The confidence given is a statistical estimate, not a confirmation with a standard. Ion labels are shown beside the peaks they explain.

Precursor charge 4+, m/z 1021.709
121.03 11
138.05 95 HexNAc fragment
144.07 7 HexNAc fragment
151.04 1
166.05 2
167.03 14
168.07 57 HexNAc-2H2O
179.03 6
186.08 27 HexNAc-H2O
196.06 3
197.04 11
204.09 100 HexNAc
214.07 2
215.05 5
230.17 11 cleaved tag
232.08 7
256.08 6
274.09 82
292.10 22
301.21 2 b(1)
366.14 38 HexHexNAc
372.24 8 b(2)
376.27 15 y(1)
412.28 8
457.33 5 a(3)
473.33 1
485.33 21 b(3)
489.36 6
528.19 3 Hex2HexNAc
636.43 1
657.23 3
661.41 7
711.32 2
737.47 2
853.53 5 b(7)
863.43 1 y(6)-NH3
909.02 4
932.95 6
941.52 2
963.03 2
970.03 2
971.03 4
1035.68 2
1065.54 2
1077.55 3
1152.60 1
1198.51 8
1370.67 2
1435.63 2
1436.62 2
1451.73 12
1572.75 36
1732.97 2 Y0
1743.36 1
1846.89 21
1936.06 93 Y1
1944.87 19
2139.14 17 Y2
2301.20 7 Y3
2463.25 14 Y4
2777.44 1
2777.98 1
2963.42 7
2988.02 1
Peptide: [TMT6plex]-AAIPSALDTNSSK[TMT6plex], glycosylated (about 2351 Da of glycan, composition uncertain) (90%)

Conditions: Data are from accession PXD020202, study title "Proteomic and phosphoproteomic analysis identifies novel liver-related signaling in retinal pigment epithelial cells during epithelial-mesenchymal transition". Sample organism: Homo sapiens. Experimental condition: strain: hiPSC-derived retinal pigment epithelium (from IMR-90 fibroblast iPSCs); material: cells. Proteins were cut into peptides with trypsin. Instrument used: Q Exactive. Where isotope peaks gave a fragment's charge, it was converted to its singly charged m/z.